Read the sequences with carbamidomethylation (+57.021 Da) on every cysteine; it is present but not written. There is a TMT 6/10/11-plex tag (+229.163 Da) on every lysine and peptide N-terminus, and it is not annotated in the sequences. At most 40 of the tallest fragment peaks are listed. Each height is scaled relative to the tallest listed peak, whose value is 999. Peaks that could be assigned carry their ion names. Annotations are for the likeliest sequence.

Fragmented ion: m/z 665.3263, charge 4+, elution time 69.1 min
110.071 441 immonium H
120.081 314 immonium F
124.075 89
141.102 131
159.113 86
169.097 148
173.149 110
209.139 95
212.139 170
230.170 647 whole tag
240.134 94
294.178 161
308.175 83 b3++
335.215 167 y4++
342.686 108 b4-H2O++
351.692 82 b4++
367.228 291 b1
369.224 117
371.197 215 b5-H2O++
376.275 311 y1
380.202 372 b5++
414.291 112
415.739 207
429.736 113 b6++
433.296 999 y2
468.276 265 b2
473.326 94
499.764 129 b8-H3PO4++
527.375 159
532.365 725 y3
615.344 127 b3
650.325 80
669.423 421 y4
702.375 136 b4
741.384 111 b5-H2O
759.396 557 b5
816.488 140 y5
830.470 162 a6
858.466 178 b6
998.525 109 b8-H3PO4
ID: HTFSGVAS[+79.9663]VESSSGEAFHVGK, probability 75%
Observed mass: 2657.276 Da

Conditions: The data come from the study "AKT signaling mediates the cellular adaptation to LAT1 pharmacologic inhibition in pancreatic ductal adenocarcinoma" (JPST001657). Organism: Homo sapiens. Peptides were produced with trypsin as the protease. Measurements were performed with Q Exactive as the instrument.